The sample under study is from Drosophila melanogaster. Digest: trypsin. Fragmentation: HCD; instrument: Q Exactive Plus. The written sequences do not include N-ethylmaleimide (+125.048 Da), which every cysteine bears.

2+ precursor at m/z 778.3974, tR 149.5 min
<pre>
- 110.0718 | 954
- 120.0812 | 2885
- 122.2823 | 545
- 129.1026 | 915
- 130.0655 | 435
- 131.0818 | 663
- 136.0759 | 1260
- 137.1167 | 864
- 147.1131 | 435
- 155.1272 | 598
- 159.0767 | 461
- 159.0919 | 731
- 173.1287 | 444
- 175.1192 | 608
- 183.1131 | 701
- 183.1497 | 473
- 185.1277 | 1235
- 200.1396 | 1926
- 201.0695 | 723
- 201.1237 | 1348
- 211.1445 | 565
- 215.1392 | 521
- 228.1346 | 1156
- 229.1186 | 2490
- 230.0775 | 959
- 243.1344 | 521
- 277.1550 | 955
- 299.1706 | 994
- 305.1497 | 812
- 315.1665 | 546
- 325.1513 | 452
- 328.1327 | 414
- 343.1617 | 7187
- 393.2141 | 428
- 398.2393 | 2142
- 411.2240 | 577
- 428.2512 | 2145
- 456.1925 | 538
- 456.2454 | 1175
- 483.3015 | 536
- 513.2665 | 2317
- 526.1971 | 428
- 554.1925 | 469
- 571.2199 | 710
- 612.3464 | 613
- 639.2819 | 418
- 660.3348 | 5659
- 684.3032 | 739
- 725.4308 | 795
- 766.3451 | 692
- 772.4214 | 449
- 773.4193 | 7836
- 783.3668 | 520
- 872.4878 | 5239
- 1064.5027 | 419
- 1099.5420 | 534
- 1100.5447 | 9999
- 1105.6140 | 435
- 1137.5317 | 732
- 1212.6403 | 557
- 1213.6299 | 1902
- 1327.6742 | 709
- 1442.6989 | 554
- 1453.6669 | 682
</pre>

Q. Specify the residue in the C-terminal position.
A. Arginine, symbol R.

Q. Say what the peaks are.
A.
- 185.13: y1
- 299.17: y2
- 398.24: y3
- 513.27: y4
- 660.33: y5
- 773.42: y6
- 872.49: y7
- 1100.54: y8
- 1213.63: y9
- 1327.67: y10
- 1442.70: y11
- 229.12: b2
- 343.16: b3
- 456.25: b4
- 684.30: b5
- 783.37: b6
- 325.15: b3-H2O
- 766.35: b6-NH3
- 201.12: a2
- 315.17: a3
- 428.25: a4
- 200.14: NL-CO internal
- 228.13: NL internal
- 230.08: DN internal
- 328.13: CV internal
- 456.19: NLC internal
- 571.22: DNLC internal
- 120.08: F immonium

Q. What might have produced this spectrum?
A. LDNLCVIFDVNR(+10.01)
Certainty: very high
Alternative assignments: none found

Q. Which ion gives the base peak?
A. That's y8 at m/z 1100.5447, in other words the last 8 residues (CVIFDVNR), charge 1+.

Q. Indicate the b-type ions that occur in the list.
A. b2, b3, b4, b5 and b6.

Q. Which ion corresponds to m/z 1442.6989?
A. The peak at m/z 1442.6989 is assigned to y11, which represents the last 11 residues (DNLCVIFDVNR), charge 1+.

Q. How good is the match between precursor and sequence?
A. The error is +4.0 ppm, given a calculated m/z of 778.3943.